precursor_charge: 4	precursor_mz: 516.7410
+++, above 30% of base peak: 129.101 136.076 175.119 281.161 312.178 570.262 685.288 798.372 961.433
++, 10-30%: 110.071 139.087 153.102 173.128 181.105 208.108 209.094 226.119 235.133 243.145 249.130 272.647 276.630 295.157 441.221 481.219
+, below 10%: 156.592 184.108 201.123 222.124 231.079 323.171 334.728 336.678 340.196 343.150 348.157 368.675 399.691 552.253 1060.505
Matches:
1. KNPSTPM[Oxidation]MTVYLDEEHR [uncertain, 50%]
2. KNPSTPMM[Oxidation]TVYLDEEHR [uncertain, 40%]
Taxon: Pyrococcus furiosus; Precursor neutral mass: 2062.935 Da
Identified fragments for the leading candidate: 136.076 is Y immonium, 685.288 is y5, 312.178 is y2, 961.433 is y7, 175.119 is y1, 570.262 is y4, 798.372 is y6, 173.128 is int. TV-CO, 226.119 is b2-NH3, 441.221 is y3, 243.145 is b2, 110.071 is H immonium, 276.630 is y4-H2O^2+, 481.219 is y7^2+, 1060.505 is y8, 156.592 is y2^2+, 552.253 is y4-H2O, 343.150 is y5^2+, 201.123 is int. TV, 323.171 is b3-NH3, 399.691 is y6^2+, 340.196 is b3

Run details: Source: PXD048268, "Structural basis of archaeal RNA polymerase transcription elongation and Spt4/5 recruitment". The sample was taken from Pyrococcus furiosus. His-tag pulldown on MagneHis beads from lysed cells, acetone precipitation, SDS-PAGE with 23 gel slices, in-gel trypsin digestion, C18 nanoLC, Q Exactive HF DDA Top30; Mascot-merged results per lane. The sample: material: His-tag affinity eluate from cell lysate; genotype: His-tagged rpoD (RNA polymerase subunit D); treatment: pulldown bait: His-tagged RNA polymerase; time: 12 hours growth; medium: half-strength SME with yeast extract, peptone, pyruvate; setting: 95 °C, anaerobic. Enzymatic digestion was performed using trypsin. The measurements were made on Q Exactive HF.